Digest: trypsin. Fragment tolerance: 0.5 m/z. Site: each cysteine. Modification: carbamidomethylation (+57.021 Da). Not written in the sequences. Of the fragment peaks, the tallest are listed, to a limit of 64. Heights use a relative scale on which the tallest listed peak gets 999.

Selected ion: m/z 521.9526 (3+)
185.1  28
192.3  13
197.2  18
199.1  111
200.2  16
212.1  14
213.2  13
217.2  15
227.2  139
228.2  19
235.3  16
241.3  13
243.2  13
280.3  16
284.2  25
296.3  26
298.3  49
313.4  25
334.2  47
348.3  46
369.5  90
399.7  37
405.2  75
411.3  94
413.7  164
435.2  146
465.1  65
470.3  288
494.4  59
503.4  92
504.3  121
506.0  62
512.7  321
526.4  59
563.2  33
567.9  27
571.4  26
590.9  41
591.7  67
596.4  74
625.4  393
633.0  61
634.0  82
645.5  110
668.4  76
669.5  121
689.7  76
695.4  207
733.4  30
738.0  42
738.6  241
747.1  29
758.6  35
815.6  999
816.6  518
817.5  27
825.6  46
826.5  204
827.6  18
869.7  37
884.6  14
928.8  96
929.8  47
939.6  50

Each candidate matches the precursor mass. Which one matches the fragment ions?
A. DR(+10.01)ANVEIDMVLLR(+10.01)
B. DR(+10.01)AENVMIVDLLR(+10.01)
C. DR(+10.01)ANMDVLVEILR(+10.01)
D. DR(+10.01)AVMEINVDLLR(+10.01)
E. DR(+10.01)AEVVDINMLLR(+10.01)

B = DR(+10.01)AENVMIVDLLR(+10.01). Match counts for b and y ions: 8 for A, 19 for B, 5 for C, 11 for D and 6 for E.

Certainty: secure
Ions assigned: 298.3 [y2], 313.4 [y5++], 348.3 [b6++], 411.3 [y3], 413.7 [b7++], 435.2 [y7++], 470.3 [b8++], 526.4 [y4], 596.4 [b5], 625.4 [y5], 634.0 [b11++], 695.4 [b6], 738.6 [y6], 826.5 [b7], 827.6 [b7 isotope], 869.7 [y7], 939.6 [b8]